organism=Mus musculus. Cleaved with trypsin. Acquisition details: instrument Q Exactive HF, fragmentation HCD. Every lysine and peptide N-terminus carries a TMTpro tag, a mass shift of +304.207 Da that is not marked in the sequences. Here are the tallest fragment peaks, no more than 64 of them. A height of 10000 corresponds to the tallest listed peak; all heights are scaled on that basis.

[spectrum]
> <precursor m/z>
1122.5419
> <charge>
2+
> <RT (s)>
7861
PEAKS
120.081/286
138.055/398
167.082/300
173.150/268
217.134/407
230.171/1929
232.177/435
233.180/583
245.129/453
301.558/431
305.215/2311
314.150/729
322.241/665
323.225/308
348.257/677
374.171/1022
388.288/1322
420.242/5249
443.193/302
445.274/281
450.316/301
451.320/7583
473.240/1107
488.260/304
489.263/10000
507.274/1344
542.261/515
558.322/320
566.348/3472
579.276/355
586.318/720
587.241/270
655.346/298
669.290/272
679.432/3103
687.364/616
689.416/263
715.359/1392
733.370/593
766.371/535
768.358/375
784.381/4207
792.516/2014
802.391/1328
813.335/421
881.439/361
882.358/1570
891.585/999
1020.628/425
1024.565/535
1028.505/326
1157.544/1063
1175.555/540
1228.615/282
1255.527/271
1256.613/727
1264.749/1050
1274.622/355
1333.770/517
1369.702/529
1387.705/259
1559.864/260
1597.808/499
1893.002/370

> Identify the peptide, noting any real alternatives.
DS(+79.97)PES(+79.97)PFEVIIDK [confident, 99%]

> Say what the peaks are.
120.081 [imm(F)], 217.134 [int(PF-CO)], 245.129 [int(PF)], 305.215 [whole tag], 374.171 [int(PFE)], 420.242 [b1], 451.320 [y1], 473.240 [int(PFEV)], 489.263 [b2-H3PO4], 566.348 [y2], 586.318 [b3-H3PO4], 587.241 [b2], 679.432 [y3], 715.359 [b4-H3PO4], 792.516 [y4], 813.335 [b4], 882.358 [b5-H3PO4], 891.585 [y5], 1020.628 [y6], 1255.527 [b8-H3PO4], 1264.749 [y8], 1333.770 [y9-H3PO4], 1559.864 [y11-H3PO4]